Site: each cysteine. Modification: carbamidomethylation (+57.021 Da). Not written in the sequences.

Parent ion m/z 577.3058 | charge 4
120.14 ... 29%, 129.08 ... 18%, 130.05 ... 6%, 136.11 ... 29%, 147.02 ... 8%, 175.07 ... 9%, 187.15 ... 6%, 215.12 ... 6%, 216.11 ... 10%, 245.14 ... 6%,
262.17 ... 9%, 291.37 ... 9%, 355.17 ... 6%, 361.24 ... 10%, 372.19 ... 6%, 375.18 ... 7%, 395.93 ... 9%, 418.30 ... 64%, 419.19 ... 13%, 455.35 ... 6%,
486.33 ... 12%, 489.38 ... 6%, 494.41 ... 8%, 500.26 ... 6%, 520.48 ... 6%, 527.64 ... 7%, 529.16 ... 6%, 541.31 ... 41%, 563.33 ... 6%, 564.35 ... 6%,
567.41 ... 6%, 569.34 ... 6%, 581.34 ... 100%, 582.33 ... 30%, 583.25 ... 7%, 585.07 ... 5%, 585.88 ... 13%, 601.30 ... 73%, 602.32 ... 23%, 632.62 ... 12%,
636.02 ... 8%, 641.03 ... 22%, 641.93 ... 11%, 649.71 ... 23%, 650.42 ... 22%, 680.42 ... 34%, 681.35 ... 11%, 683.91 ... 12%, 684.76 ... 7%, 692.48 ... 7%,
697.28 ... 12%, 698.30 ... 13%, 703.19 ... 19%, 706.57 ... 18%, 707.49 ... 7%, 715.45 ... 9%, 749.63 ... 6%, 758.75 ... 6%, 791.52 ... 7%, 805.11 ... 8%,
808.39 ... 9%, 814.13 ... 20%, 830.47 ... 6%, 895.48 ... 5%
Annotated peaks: 175.07 (y1), 262.17 (y2), 361.24 (y3), 418.30 (y4), 581.34 (y5), 291.37 (y5(2+)), 680.42 (y6), 808.39 (y7), 895.48 (y8), 486.33 (b4), 601.30 (b5), 698.30 (b6), 706.57 (b12(2+)), 814.13 (b14(2+)), 245.14 (y2-17), 563.33 (y5-18), 791.52 (y7-17), 641.03 (b11-18(2+)), 129.08 (a1), 649.71 (b17(3+) or b11(2+)), 136.11 (immonium Y), 419.19 (y4 M+1), 582.33 (y5 M+1), 602.32 (b5 M+1)
Plausible peptides:
1. RLTDDPKTLEELSQVYGVSR (prob. 99%)
Mods: none
Formula: C99H164N28O35
Calculated monoisotopic mass: 2305.1914 Da
Mass error: +1.2 ppm
Matched intensity: 59%
Bond coverage: 11 of 19
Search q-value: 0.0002
Observed mass: 2305.194 Da
Stretches of unproven order: R1-D4, K7-L12

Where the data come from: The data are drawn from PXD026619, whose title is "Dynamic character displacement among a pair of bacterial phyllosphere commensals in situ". Species listed for the study: Rhizobium sp. Leaf68 and Sphingomonas sp. Leaf257. The digestion used trypsin. Fragmentation: HCD; instrument: Orbitrap Fusion. Fragment m/z values are accurate only to about 0.5.